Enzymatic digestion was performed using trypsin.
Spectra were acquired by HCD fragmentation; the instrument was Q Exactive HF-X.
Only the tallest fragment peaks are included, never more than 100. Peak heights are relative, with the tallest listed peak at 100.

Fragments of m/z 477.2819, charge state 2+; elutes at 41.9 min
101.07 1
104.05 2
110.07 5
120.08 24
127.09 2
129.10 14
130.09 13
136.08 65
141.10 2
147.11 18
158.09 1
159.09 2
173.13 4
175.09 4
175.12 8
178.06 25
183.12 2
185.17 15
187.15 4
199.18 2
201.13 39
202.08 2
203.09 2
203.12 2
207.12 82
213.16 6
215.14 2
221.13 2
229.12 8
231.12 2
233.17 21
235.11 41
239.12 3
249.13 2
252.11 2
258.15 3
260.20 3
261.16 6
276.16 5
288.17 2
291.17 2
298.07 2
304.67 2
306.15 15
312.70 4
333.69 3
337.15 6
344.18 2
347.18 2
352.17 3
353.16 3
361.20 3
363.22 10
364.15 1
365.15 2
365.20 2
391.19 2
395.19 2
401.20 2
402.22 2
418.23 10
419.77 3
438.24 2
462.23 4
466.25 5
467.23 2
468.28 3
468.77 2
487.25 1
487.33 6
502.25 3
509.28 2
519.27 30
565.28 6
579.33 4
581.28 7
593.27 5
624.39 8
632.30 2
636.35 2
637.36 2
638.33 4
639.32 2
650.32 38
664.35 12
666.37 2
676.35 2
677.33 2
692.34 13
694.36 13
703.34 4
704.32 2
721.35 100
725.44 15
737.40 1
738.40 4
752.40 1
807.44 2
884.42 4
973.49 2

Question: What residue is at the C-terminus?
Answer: Lysine [K].

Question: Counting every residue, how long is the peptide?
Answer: 8 residues.

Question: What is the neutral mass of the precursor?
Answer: The expression (m/z − 1.00728) × 2 evaluates to 952.549 Da.

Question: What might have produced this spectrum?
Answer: DLTHNLLK
Probability correct: 0.99

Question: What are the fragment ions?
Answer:
  147.11 y1
  260.20 y2
  487.33 y4
  624.39 y5
  312.70 y5^2+
  725.44 y6
  363.22 y6^2+
  419.77 y7^2+
  229.12 b2
  467.23 b4
  581.28 b5
  694.36 b6
  807.44 b7
  129.10 y1-H2O
  130.09 y1-NH3
  676.35 b6-H2O
  677.33 b6-NH3
  201.13 a2
  666.37 a6
  468.28 prec-H2O^2+
  468.77 prec-NH3^2+
  110.07 immonium H
Looks chimeric with: AYAMTGWR/2 at m/z 478.23, with y1 175.12, b2 235.11, b3 306.15, y2 361.20, y3 418.23, y4 519.27, y5 650.32, y6 721.35, y7 884.42